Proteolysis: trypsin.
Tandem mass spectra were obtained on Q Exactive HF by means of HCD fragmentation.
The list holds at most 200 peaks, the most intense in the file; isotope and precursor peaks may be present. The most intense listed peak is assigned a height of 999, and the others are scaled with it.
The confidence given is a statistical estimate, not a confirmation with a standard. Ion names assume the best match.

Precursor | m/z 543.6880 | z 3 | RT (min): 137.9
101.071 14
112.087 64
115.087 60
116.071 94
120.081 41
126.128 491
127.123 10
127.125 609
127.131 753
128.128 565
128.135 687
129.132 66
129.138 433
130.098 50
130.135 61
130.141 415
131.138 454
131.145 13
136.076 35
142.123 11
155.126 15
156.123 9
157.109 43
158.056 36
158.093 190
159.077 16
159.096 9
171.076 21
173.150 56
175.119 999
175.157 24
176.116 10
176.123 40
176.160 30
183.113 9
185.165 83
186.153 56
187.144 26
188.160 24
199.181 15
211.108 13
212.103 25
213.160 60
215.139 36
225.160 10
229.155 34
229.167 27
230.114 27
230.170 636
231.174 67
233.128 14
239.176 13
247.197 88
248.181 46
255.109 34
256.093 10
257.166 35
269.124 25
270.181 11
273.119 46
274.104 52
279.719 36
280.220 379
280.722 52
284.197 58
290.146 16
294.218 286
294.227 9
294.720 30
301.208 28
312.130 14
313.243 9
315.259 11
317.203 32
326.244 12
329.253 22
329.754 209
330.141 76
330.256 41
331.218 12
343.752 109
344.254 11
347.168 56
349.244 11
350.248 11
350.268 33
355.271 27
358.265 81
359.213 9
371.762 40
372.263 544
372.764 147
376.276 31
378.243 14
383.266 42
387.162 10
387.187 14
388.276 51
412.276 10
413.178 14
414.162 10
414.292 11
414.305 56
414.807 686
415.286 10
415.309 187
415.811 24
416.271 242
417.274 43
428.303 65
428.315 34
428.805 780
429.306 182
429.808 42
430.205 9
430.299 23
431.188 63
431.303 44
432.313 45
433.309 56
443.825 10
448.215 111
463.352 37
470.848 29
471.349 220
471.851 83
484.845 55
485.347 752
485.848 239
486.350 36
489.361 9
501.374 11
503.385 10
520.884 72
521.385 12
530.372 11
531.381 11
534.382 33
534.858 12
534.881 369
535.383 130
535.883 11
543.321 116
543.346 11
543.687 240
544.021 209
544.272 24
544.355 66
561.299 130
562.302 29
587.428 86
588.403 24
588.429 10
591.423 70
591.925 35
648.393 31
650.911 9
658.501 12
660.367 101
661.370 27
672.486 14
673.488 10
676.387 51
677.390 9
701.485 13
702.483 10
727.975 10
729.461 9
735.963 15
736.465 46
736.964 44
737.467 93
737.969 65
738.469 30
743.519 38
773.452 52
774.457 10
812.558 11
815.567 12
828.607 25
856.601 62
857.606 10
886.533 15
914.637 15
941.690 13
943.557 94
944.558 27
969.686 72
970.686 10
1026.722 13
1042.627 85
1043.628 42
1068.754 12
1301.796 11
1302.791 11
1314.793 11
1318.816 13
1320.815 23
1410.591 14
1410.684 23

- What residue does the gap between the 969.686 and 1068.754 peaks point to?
  With a residue mass of 99.068, valine (V) matches the gap of 99.068.

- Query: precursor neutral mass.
  1628.042 Da, obtained as 3 × (m/z − 1.00728).

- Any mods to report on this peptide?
  Yes, the peptide bears a TMT 6/10/11-plex tag on the N-terminus and a TMT 6/10/11-plex tag on K1.

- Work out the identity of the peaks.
  175.119 y1 +R, 290.146 y2 +D, 347.168 y3 +G, 448.215 y4 +T, 561.299 y5 +I, 660.367 y6 +V, 773.452 y7 +L, 886.533 y8 +L, 943.557 y9 +G, 1042.627 y10 +V, 587.428 b1 +[TMT6plex]-K[TMT6plex], 294.218 b1 2+, 343.752 b2 2+ +V, 743.519 b3 +G, 372.263 b3 2+, 856.601 b4 +L, 428.805 b4 2+, 969.686 b5 +L, 485.347 b5 2+, 1068.754 b6 +V, 534.881 b6 2+, 591.423 b7 2+ +I, 727.975 b10 2+ +TGD, 157.109 y1-H2O, 158.093 y1-NH3, 273.119 y2-NH3, 330.141 y3-NH3, 430.205 y4-H2O, 431.188 y4-NH3, 658.501 a2, 828.607 a4, 941.690 a5, 543.687 parent 3+, 159.077 internal-TG, 185.165 internal-LV-CO, 187.144 internal-IT-CO, 213.160 internal-LV, 215.139 internal-IT, 256.093 internal-TGD-H2O, 270.181 internal-VGL, 274.104 internal-TGD, 284.197 internal-GLL, 326.244 internal-LLV, 383.266 internal-VGLL, 387.187 internal-ITGD, 112.087 imm(R-NH3), 230.170 whole tag, 126.128 tag reporter, 127.123 tag reporter, 127.125 tag reporter, 127.131 tag reporter, 128.128 tag reporter, 128.135 tag reporter, 129.132 tag reporter, 129.138 tag reporter, 130.135 tag reporter, 130.141 tag reporter, 131.138 tag reporter, 131.145 tag reporter, 159.096 y1-NH3 isotope, 176.123 y1 isotope, 231.174 whole tag isotope, 294.720 b1 2+ isotope, 344.254 b2 2+ isotope, 372.764 b3 2+ isotope, 429.306 b4 2+ isotope, 429.808 b4 2+ 2nd isotope, 485.848 b5 2+ isotope, 486.350 b5 2+ 2nd isotope, 535.383 b6 2+ isotope, 535.883 b6 2+ 2nd isotope, 544.021 parent 3+ isotope, 544.355 parent 3+ 2nd isotope, 562.302 y5 isotope, 588.429 b1 isotope, 591.925 b7 2+ isotope, 661.370 y6 isotope, 774.457 y7 isotope, 857.606 b4 isotope, 944.558 y9 isotope, 970.686 b5 isotope, 1043.628 y10 isotope

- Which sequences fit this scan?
  [TMT6plex]-K[TMT6plex]VGLLVITGDR
ID confidence: 99%